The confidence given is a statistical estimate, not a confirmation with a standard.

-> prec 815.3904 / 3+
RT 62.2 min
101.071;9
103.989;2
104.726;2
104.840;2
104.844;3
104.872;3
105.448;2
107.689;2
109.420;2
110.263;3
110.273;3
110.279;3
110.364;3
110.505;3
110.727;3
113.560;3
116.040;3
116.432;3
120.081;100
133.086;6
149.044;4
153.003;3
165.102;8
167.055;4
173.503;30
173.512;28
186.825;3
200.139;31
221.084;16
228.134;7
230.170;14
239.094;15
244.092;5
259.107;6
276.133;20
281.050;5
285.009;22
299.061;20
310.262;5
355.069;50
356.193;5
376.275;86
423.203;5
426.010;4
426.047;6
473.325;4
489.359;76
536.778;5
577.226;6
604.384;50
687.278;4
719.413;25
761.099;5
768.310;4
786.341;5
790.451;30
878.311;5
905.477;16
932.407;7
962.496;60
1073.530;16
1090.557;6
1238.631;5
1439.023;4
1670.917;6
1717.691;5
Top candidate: NLQDAENFFQFQGDADDLK[TMT6plex]
Confidence: near certain
Calculated mass: 2443.1495 Da
Mass error: -0.0 ppm
Explained intensity: 64%
Cleavages seen: 11 of 18
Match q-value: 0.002
Protein: Spectrin beta chain, erythrocytic (SPTB, P11277)
Location: 738-756
Measured neutral mass: 2443.149 Da
What each peak is: y1 at 376.275, y2 at 489.359, y3 at 604.384, y4 at 719.413, y5 at 790.451, y6 at 905.477, y7 at 962.496, y8 at 1090.557, b2 at 228.134, b3 at 356.193, b8 at 932.407, y8-NH3 at 1073.530, y8-H2O 2+ at 536.778, b7-NH3 at 768.310, a2 at 200.139, int(QD) at 244.092, int(FQ) at 276.133, int(FFQ) at 423.203, imm Q at 101.071, imm F at 120.081, tag ion at 230.170

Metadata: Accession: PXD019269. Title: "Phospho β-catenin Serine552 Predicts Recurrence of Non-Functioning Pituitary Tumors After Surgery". The sample was prepared from Homo sapiens. Sample details: material: pituitary tumour tissue; clinical group: non-functioning pituitary tumour; extract: TiO2 phosphopeptide enrichment; tmt channels: non-invasive/non-recurrent (126), invasive (127, 129), recurrent (130); fraction: bRPLC fraction 10. Protein digestion was performed with trypsin. Peptides were fragmented with HCD and the spectra were recorded on LTQ Orbitrap.